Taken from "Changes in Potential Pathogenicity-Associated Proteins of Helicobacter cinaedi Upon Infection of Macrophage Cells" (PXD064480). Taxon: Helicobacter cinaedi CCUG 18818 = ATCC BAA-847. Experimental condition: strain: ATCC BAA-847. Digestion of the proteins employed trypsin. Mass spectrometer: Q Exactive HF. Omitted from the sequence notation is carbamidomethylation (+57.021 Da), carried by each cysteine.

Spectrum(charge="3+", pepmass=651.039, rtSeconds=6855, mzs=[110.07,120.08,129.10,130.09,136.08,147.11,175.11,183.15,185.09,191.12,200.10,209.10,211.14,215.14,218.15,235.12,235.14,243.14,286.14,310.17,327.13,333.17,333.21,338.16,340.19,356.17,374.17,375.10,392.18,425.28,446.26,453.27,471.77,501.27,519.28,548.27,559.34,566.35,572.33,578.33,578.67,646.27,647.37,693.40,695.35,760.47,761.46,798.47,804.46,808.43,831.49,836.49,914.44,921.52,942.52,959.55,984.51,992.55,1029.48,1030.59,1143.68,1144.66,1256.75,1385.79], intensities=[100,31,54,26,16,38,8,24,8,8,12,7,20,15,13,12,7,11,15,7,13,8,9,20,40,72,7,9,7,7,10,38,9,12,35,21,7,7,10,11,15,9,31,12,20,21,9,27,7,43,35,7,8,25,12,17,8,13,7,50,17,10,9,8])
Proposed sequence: FAHPLELIAQALKGESVK
How sure: confident, 99%
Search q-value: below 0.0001
Protein: Glycolate oxidase iron-sulfur subunit (HCBAA847_0152, A0AAI8QFZ0)
Location: 420-437
Residues whose order the peaks leave open: F1-A2, P4-L5, A11-L12, G14-E15, S16-V17
Peak assignments:
| m/z | ion |
|---|---|
| 110.07 | imm(H) |
| 356.17 | b3 |
| 129.10 | y1-H2O |
| 1030.59 | y10 |
| 808.43 | b7 |
| 340.19 | PLE internal |
| 147.11 | y1 |
| 453.27 | PLEL internal |
| 831.49 | y8 |
| 519.28 | y5 |
| 647.37 | y6 |
| 120.08 | imm(F) |
| 798.47 | y15^2+ |
| 130.09 | y1-NH3 |
| 921.52 | b8 |
| 183.15 | PL-CO internal |
| 338.16 | b3-H2O |
| 211.14 | PL internal |
| 695.35 | b6 |
| 959.55 | y9 |
| 1143.68 | y11 |
| 578.67 | y16^3+ 13C |
| 215.14 | LE-CO internal |
| 992.55 | b9 |
| 501.27 | y5-H2O |
| 235.12 | HP internal |
| 942.52 | y9-NH3 |
| 693.40 | y13^2+ |
| 200.10 | AQ internal |
| 578.33 | y16^3+ |
| 243.14 | LE internal |
| 333.21 | y3 |
| 1256.75 | y12 |
| 1385.79 | y13 |
| 191.12 | a2 |
| 209.10 | AH internal |
| 566.35 | PLELI internal |